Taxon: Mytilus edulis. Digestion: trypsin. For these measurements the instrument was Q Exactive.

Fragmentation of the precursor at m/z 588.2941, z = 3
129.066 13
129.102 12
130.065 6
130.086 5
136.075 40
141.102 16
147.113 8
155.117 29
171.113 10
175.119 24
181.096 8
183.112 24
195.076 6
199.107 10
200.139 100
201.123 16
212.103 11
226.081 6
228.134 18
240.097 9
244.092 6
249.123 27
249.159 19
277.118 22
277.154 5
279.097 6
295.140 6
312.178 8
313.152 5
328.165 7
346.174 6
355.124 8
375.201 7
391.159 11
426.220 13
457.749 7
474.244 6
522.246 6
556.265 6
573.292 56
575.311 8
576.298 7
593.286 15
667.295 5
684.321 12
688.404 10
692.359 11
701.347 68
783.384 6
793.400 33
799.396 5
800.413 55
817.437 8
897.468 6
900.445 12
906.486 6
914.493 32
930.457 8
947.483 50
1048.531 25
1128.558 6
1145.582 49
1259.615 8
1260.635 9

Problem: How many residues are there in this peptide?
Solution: A total of 14 residues.

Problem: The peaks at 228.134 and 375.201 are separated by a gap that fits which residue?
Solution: The residue mass of phenylalanine (F) is 147.068, which matches the gap of 147.067.

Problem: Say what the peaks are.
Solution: 200.14 (a2); 701.35 (y5); 573.29 (y4); 800.41 (y6); 947.48 (y7); 1145.58 (y9); 249.12 (TF internal); 1048.53 (y8); 175.12 (y1); 277.12 (FE internal); 228.13 (b2); 426.22 (y3); 684.32 (y5-NH3); 391.16 (FEN internal); 212.10 (NP internal); 171.11 (PT-CO internal); 199.11 (PT internal); 312.18 (y2); 930.46 (y7-NH3); 181.10 (PT-H2O internal); 1259.62 (y10); 328.17 (PTF-H2O internal); 375.20 (b3); 474.24 (y7^2); 244.09 (EN internal); 1128.56 (y9-NH3); 295.14 (NPT-H2O internal); 346.17 (PTF internal); 783.38 (y6-NH3); 556.27 (y4-NH3); 226.08 (EN-H2O internal); 313.15 (NPT internal)

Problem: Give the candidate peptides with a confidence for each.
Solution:
#1 NIFENPTFVQFNHR [99%]

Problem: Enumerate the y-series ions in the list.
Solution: y1, y2, y3, y4, y5, y6, y7, y8, y9 and y10.

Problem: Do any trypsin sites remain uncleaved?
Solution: None present.

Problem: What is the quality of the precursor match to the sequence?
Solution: Calc. m/z 588.2935, error +1.0 ppm.

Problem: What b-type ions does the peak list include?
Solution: b2 and b3.